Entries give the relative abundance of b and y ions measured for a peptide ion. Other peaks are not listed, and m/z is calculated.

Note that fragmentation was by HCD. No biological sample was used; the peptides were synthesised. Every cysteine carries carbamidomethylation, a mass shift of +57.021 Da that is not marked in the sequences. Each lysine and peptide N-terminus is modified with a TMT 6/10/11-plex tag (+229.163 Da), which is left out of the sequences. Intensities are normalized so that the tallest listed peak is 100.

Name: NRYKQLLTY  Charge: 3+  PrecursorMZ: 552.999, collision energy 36
182.081 96 "y_1"; 250.661 20 "b_2(2+)"
283.129 98 "y_2"; 344.213 16 "b_1"
510.821 53 "b_4(2+)"; 574.851 78 "b_5(2+)"
631.393 100 "b_6(2+)"; 663.378 16 "b_3"
687.935 71 "b_7(2+)"; 738.459 11 "b_8(2+)"

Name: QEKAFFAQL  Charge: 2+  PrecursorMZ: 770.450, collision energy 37
132.102 3 "y_1"; 260.160 7 "y_2"
331.198 2 "y_3"; 358.229 18 "b_1"
458.287 38 "b_4(2+)"; 487.271 16 "b_2"
531.821 95 "b_5(2+)"; 605.355 100 "b_6(2+)"
640.874 78 "b_7(2+)"; 704.903 50 "b_8(2+)"
844.529 6 "b_3"; 915.566 7 "b_4"
1062.635 8 "b_5"; 1182.672 5 "y_8"
1209.703 7 "b_6"; 1280.740 6 "b_7"

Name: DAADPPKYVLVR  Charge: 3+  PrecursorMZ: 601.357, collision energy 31
175.119 5 "y_1"; 345.197 2 "b_1"
416.234 1 "b_2"; 487.271 2 "b_3"
552.361 3 "y_7(2+)"; 577.335 1 "b_7(2+)"
600.887 100 "y_8(2+)"; 602.298 53 "b_4"
658.866 1 "b_8(2+)"; 708.400 2 "b_9(2+)"
764.942 2 "b_10(2+)"; 814.477 2 "b_11(2+)"

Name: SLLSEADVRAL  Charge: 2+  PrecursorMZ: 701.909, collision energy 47
132.102 5 "y_1"; 203.139 7 "y_2"
317.202 62 "b_1"; 359.240 11 "y_3"
430.286 46 "b_2"; 458.309 100 "y_4"
543.370 28 "b_3"; 573.336 2 "y_5"
630.402 17 "b_4"; 644.373 3 "y_6"
759.445 17 "b_5"; 773.415 1 "y_7"
830.482 4 "b_6"; 860.447 4 "y_8"
945.509 19 "b_7"; 973.531 3 "y_9"